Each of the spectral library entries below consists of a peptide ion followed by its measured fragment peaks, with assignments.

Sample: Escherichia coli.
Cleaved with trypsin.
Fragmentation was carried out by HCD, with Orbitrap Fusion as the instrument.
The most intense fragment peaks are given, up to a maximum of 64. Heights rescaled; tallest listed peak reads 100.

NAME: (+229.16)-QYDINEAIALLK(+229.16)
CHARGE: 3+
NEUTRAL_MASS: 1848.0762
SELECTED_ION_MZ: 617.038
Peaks
118.169 2
157.133 10 <internal AI-28>
176.166 2
185.128 9 <internal AI>
199.180 2
201.087 2 <internal EA>
216.098 3 <internal NE-28>
226.082 11 <internal NE-18>
228.134 6 <internal IN>
230.177 17
244.093 27 <internal NE>
256.166 2 <internal AIA>
298.213 2 <internal IAL>
315.130 4 <internal NEA>
318.666 8
330.240 2 <a1>
331.234 2
331.261 2
340.150 2
352.206 3
357.177 2 <internal INE>
358.235 11 <b1>
359.256 2 <y1-17>
361.211 4
375.208 12
375.279 4
376.282 94 <y1>
409.719 2
423.225 2
432.230 17
479.233 2
482.754 2
487.746 5
488.238 14
488.363 3
489.366 100 <y2>
496.249 2
496.751 80
521.299 10 <b2>
523.264 2
523.757 4
532.270 17
602.450 55 <y3>
635.322 3
636.325 82 <b3>
672.484 2
673.487 71 <y4>
721.414 2 <a4>
748.408 2
749.409 66 <b4>
786.571 18 <y5>
835.457 2 <a5>
857.608 4 <y6>
863.451 59 <b5>
964.499 6 <a6>
975.469 3 <b6-17>
992.494 46 <b6>
1035.536 6 <a7>
1045.520 2 <b7-18>
1046.506 5 <b7-17>
1062.528 2
1063.530 83 <b7>
1176.614 5 <b8>
1247.652 6 <b9>
$$$$
Confidence: 99%

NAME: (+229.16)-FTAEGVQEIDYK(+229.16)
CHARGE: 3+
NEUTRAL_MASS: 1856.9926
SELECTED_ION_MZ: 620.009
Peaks
120.081 2 <imm(F)>
136.076 7 <imm(Y)>
157.097 2 <internal GV>
176.166 3
188.166 2
197.128 3
201.123 2 <internal ID-28>
212.103 2
215.139 3
225.123 2
228.134 2 <internal VQ>
229.118 3 <internal ID>
230.113 4 <internal QE-28>
230.176 19
240.098 6 <internal QE-18>
241.082 8
251.103 2
258.108 13 <internal QE>
266.163 2
339.690 6
340.150 2
349.250 2 <a1>
368.200 6
376.282 37 <y1>
377.245 7 <b1>
403.737 2
417.735 4
468.209 2
478.293 9 <b2>
503.777 4 <y6-18^2>
521.335 3 <a3>
538.342 2
539.345 60 <y2>
546.286 5
549.330 18 <b3>
636.362 3 <y3-18>
650.377 4 <a4>
653.369 2
654.372 65 <y3>
664.357 2
678.372 25 <b4>
702.405 2
703.407 2
707.399 2 <a5>
717.383 3 <b5-18>
734.391 3
735.393 100 <b5>
767.456 20 <y4>
788.456 2
806.467 17 <a6>
816.451 2 <b6-18>
834.462 42 <b6>
850.000 4
850.502 5
851.488 2
878.487 3 <y5-18>
896.498 12 <y5>
934.525 2 <a7>
962.520 13 <b7>
1007.531 4 <y6-17>
1024.557 3 <y6>
1063.568 3 <a8>
1080.616 2
1091.562 15 <b8>
$$$$
Confidence: 99%

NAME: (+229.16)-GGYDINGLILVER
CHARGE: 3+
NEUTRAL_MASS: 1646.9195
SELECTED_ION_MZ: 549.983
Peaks
110.071 5
113.529 4
120.081 16
136.076 5 <imm(Y)>
150.609 4
158.092 4 <y1-17>
172.071 6 <internal NG>
175.119 31 <y1>
176.166 5
181.251 8
181.607 31
181.614 11
185.092 4
199.180 9 <internal LI-28>
213.087 9
226.118 4
227.175 5 <internal LI>
229.118 4 <internal DI>
230.176 22
240.134 10
246.156 18
248.187 7
269.124 6
287.134 6 <y2-17>
304.162 4 <y2>
313.708 13
314.210 20
329.245 4
344.220 5 <b2>
376.282 19
386.203 5 <y3-17>
403.229 20 <y3>
430.291 6
453.733 7
479.288 7 <a3>
507.282 14 <b3>
516.275 15
516.313 41 <y4>
577.360 6
618.318 8
622.309 100 <b4>
622.348 4
629.397 39 <y5>
637.834 4
660.812 6
680.345 4
686.407 6
688.360 13
702.358 12
722.364 4
723.365 6
725.414 4
735.393 14 <b5>
742.481 4 <y6>
745.866 32
799.503 17 <y7>
813.942 10
822.433 4
824.480 4
849.434 5 <b6>
906.457 23 <b7>
913.546 10 <y8>
974.523 6
1019.543 8 <b8>
$$$$
Confidence: 99%